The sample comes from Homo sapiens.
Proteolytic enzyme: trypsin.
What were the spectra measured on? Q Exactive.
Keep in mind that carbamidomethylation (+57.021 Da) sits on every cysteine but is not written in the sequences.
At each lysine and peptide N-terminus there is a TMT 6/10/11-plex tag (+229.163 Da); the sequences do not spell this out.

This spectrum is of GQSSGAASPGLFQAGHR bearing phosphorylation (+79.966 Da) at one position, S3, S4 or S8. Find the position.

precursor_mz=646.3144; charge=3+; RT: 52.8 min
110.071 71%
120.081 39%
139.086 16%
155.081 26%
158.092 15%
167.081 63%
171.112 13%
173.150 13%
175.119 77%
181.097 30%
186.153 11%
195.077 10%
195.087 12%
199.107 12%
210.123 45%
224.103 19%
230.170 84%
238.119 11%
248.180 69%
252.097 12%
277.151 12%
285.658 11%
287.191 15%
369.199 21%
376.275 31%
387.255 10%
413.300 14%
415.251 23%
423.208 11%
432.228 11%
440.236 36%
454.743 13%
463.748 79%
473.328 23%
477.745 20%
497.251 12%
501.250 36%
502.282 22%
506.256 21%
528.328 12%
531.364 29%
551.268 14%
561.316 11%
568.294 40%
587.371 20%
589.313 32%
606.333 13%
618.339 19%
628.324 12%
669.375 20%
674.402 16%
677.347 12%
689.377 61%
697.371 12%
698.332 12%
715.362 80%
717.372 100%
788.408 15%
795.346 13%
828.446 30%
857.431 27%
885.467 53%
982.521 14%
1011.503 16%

The modified residue is S8: GQSSGAAS[Phospho]PGLFQAGHR. The ion evidence from b4 at 589.313, b6 at 717.372 and b7 at 788.408 matches a modified S8 and not a modification on S4. Modification at S8 explains b3 at 502.282, b4 at 589.313 and b6 at 717.372; modification at S3 does not.

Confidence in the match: 99%
Fragment matches: {"110.071": "imm H", "120.081": "imm F", "155.081": "int(PG)", "158.092": "y1-NH3", "171.112": "int(GL)", "175.119": "y1", "195.087": "int(GH)", "230.170": "tag ion", "287.191": "b1", "369.199": "y3", "387.255": "a2", "415.251": "b2", "423.208": "y4-NH3", "440.236": "y4", "502.282": "b3", "551.268": "y5-NH3", "561.316": "a4", "568.294": "y5", "589.313": "b4", "628.324": "b5-H2O", "689.377": "a6", "698.332": "y6-NH3", "715.362": "y6", "717.372": "b6", "788.408": "b7", "828.446": "y7", "857.431": "b8-H3PO4", "885.467": "y8", "982.521": "y9", "1011.503": "b10-H3PO4"}